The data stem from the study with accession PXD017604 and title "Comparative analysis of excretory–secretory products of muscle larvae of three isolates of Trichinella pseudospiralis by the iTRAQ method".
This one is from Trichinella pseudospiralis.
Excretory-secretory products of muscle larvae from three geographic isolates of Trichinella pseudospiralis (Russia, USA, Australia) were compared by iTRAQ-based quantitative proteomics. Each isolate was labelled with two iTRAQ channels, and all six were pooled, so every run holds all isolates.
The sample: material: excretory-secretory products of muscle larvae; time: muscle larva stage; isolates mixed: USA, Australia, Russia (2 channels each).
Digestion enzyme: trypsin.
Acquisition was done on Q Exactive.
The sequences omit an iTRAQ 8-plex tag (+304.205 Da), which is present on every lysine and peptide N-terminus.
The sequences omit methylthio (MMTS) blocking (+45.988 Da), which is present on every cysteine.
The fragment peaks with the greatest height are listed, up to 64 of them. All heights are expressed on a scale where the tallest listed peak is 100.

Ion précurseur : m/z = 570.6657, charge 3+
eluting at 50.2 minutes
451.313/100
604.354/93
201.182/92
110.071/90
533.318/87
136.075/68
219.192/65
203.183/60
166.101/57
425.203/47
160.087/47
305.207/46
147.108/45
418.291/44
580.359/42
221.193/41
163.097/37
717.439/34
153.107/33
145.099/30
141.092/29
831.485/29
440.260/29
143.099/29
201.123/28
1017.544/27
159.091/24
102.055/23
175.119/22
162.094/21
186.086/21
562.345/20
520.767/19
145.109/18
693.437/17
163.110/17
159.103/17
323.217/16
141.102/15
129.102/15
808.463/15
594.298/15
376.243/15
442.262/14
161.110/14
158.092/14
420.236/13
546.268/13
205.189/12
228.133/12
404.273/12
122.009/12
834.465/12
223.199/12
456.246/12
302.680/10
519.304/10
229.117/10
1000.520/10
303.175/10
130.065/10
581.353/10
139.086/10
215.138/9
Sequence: LDALNADLEK, probability 0.99
PTMs: only the fixed ones
Monoisotopic mass: 1708.9821 Da
Share of listed intensity explained: 33%
Bond coverage: 9 of 9
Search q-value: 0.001
Protein's organism: Trichinella pseudospiralis
Observed mass: 1708.975 Da
Marked peaks: 102.055 (immonium E), 305.207 (tag ion), 418.291 (b_1), 440.260 (y_5^2+), 451.313 (y_1), 533.318 (b_2), 562.345 (y_2-H2O), 580.359 (y_2), 604.354 (b_3), 693.437 (y_3), 717.439 (b_4), 808.463 (y_4), 831.485 (b_5), 1000.520 (b_7-NH3), 1017.544 (b_7)